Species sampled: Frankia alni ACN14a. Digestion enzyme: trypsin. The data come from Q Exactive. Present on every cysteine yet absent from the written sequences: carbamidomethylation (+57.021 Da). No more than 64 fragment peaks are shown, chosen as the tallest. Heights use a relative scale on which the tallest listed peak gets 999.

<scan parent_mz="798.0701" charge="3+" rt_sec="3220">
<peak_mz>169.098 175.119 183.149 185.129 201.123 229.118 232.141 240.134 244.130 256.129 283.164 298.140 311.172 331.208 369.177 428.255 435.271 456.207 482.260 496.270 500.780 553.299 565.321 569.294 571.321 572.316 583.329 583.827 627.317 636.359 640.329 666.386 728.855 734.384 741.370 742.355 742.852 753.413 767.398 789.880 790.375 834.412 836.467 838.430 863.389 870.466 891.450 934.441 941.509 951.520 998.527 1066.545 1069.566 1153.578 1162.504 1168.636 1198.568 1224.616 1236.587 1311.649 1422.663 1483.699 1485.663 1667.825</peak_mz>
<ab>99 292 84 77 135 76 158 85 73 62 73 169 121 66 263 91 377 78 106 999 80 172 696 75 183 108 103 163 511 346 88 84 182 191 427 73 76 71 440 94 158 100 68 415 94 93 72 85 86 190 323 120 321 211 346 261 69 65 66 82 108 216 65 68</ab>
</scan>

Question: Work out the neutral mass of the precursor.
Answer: M = (m/z − 1.00728) × 3 = 2391.188 Da.

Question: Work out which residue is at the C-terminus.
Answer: Residue: arginine (R).

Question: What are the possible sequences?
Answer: GVSPAEAIAIGDSASDLAMAPHVGR
Certainty: confident, 99%
Lower-ranked matches: n/a

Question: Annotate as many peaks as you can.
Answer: 175.119 y1, 232.141 y2, 331.208 y3, 565.321 y5, 283.164 y5^2, 636.359 y6, 767.398 y7, 838.430 y8, 951.520 y9, 1066.545 y10, 1153.578 y11, 1224.616 y12, 1311.649 y13, 1483.699 y15, 742.355 y15^2, 1667.825 y17, 834.412 y17^2, 244.130 b3, 790.375 y16-NH3^2, 256.129 internal SPA, 298.140 internal PAE, 369.177 internal PAEA, 482.260 internal PAEAI, 553.299 internal PAEAIA, 742.852 y15^2 isotope

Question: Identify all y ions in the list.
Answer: y1, y2, y3, y5, y6, y7, y8, y9, y10, y11, y12, y13, y15 and y17.

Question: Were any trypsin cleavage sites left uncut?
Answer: No missed sites.

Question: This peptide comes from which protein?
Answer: Haloacid dehalogenase (FRAAL6699, Q0RB66), residues 205 to 229.

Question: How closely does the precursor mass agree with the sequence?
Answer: The calculated m/z comes out at 798.0690, for an error of +1.3 ppm.